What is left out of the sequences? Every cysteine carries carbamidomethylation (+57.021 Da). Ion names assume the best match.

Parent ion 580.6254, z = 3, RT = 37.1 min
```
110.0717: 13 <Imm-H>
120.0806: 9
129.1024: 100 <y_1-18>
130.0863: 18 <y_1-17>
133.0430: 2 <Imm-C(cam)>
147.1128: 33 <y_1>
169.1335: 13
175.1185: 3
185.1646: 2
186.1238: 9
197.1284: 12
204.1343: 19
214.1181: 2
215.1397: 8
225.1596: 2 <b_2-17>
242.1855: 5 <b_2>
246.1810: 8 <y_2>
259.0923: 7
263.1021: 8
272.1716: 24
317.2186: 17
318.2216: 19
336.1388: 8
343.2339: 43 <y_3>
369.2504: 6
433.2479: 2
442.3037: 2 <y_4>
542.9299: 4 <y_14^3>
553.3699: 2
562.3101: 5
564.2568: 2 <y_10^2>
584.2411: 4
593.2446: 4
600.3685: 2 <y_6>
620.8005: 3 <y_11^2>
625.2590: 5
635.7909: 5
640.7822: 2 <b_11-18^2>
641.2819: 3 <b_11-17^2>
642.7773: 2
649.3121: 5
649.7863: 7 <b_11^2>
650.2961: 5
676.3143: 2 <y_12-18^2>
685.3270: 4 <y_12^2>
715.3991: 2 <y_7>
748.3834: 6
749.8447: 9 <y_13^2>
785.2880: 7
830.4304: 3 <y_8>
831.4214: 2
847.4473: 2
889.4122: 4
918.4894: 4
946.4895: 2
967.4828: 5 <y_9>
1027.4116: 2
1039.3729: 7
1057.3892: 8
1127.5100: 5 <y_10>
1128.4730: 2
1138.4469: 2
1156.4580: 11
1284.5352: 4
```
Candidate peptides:
#1 LKEEICHDDSAVPVK [99%]
Formula: C74H122N20O26S; Matched intensity: 51%; Backbone bonds with an ion: 13 of 14; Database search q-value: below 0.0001; Protein: phosphoenolpyruvate carboxykinase (ATP) (A0A3Q7JCG7); Location: 21-35

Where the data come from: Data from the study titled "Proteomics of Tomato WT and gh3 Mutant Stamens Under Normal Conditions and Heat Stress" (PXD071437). Taxon: Solanum lycopersicum. Protease used: trypsin. The peptides were measured on Q Exactive.